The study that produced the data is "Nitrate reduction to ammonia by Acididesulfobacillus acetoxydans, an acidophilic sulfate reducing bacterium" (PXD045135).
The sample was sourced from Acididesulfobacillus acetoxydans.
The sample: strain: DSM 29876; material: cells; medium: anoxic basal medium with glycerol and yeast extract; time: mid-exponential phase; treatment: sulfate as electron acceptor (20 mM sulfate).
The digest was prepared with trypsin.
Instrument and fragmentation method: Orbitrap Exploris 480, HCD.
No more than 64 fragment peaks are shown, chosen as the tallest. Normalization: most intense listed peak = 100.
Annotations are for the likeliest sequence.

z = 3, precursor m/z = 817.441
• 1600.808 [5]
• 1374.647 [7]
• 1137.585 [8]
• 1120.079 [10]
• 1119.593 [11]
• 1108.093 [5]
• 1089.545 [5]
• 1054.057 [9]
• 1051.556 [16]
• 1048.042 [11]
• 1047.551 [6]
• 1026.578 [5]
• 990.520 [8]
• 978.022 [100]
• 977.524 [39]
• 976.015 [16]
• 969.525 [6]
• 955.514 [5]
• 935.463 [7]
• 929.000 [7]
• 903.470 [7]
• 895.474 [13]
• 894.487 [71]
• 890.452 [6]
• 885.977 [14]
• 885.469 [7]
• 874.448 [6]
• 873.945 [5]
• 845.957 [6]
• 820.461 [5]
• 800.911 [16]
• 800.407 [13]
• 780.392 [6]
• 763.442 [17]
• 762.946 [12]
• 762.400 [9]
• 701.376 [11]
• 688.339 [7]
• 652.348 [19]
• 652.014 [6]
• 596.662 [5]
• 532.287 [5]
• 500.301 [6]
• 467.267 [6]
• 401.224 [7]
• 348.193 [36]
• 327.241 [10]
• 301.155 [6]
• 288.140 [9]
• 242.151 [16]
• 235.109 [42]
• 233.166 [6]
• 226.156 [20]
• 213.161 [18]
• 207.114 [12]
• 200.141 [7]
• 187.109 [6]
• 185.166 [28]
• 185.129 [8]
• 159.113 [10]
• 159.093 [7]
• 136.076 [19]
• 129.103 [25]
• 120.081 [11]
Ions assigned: 120.081 imm(F) | 129.103 y1-H2O | 136.076 imm(Y) | 185.166 a2 | 213.161 b2 | 288.140 int MGV | 401.224 b4 | 762.400 y7 | 845.957 y16(2+) | 885.469 y17-H2O(2+) | 885.977 y17-NH3(2+) | 894.487 y17(2+) | 929.000 b18-NH3(2+) | 976.015 y18(2+) | 990.520 y9 | 1051.556 b20(2+) | 1054.057 y20(2+) | 1119.593 y21(2+) | 1137.585 y10
Putative peptide: VIMGVYPPSAGKIFLDGQDITTK 90%
PTMs: none | Molecular formula: C112H180N26O33S | Calculated mass: 2449.2927 Da | Share of listed intensity explained: 34% | Cleavages seen: 10 of 22 | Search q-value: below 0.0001 | From protein: ABC transporter (DEACI_2398, A0A8S0X5K1) | Protein's organism: Acididesulfobacillus acetoxydans | Precursor neutral mass: 2449.301 Da